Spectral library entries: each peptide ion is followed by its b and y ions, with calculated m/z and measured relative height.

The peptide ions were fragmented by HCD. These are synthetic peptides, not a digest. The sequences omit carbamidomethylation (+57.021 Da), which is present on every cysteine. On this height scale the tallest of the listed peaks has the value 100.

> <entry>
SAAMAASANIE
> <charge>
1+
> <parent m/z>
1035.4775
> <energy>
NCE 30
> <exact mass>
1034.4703
| Product m/z | INTENSITY | label |
| :-: | :-: | :-: |
| 361.154 | 78 | b4+ |
| 432.191 | 100 | b5+ |
| 503.228 | 57 | b6+ |
| 590.260 | 37 | b7+ |
| 661.297 | 18 | b8+ |
| 775.340 | 24 | b9+ |
| 888.424 | 34 | b10+ |

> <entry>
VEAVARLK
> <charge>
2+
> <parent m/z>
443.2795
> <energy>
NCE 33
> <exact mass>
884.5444
| Product m/z | INTENSITY | label |
| :-: | :-: | :-: |
| 147.113 | 5 | y1+ |
| 229.118 | 38 | b2+ |
| 260.197 | 2 | y2+ |
| 293.705 | 2 | y5++ |
| 300.155 | 11 | b3+ |
| 329.224 | 5 | y6++ |
| 393.745 | 5 | y7++ |
| 416.298 | 10 | y3+ |
| 487.335 | 25 | y4+ |
| 586.404 | 23 | y5+ |
| 657.441 | 100 | y6+ |
| 786.483 | 36 | y7+ |

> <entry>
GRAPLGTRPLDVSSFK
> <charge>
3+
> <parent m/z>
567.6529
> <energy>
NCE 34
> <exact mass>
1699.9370
| Product m/z | INTENSITY | label |
| :-: | :-: | :-: |
| 147.113 | 31 | y1+ |
| 214.130 | 6 | b2+ |
| 285.167 | 4 | b3+ |
| 294.181 | 16 | y2+ |
| 381.213 | 6 | y3+ |
| 382.220 | 1 | b4+ |
| 405.241 | 12 | b8++ |
| 446.742 | 2 | y8++ |
| 468.245 | 4 | y4+ |
| 495.304 | 3 | b5+ |
| 510.309 | 3 | b10++ |
| 552.325 | 4 | b6+ |
| 567.314 | 18 | y5+ |
| 567.823 | 100 | b11++ |
| 575.317 | 1 | y10++ |
| 603.828 | 3 | y11++ |
| 617.357 | 13 | b12++ |
| 653.373 | 3 | b7+ |
| 660.370 | 3 | y12++ |
| 660.873 | 21 | b13++ |
| 704.389 | 55 | b14++ |
| 708.896 | 22 | y13++ |
| 744.414 | 9 | y14++ |
| 777.923 | 25 | b15++ |
| 795.425 | 1 | y7+ |
| 809.474 | 1 | b8+ |
| 892.477 | 7 | y8+ |

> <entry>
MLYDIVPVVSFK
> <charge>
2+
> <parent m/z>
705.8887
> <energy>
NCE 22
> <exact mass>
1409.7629
| Product m/z | INTENSITY | label |
| :-: | :-: | :-: |
| 147.113 | 1 | y1+ |
| 245.132 | 95 | b2+ |
| 294.181 | 3 | y2+ |
| 381.213 | 15 | y3+ |
| 408.195 | 22 | b3+ |
| 480.282 | 4 | y4+ |
| 523.222 | 36 | b4+ |
| 579.350 | 1 | y5+ |
| 583.826 | 30 | y10++ |
| 636.306 | 31 | b5+ |
| 640.368 | 7 | y11++ |
| 676.403 | 100 | y6+ |
| 735.375 | 22 | b6+ |
| 775.471 | 80 | y7+ |
| 888.555 | 29 | y8+ |
| 931.496 | 1 | b8+ |
| 1003.582 | 48 | y9+ |
| 1030.564 | 3 | b9+ |
| 1166.646 | 83 | y10+ |
| 1279.730 | 4 | y11+ |

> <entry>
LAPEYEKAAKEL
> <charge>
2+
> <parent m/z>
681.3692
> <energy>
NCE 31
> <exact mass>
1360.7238
| Product m/z | INTENSITY | label |
| :-: | :-: | :-: |
| 185.128 | 6 | b2+ |
| 261.145 | 2 | y2+ |
| 389.239 | 3 | y3+ |
| 451.735 | 2 | b8++ |
| 460.277 | 2 | y4+ |
| 476.261 | 2 | y8++ |
| 487.253 | 1 | b9++ |
| 531.314 | 2 | y5+ |
| 540.782 | 2 | y9++ |
| 589.309 | 100 | y10++ |
| 615.822 | 2 | b11++ |
| 624.827 | 11 | y11++ |
| 659.409 | 3 | y6+ |
| 703.330 | 2 | b6+ |
| 788.451 | 4 | y7+ |
| 902.462 | 4 | b8+ |
| 951.515 | 11 | y8+ |
| 973.499 | 3 | b9+ |
| 1080.557 | 4 | y9+ |
| 1177.610 | 10 | y10+ |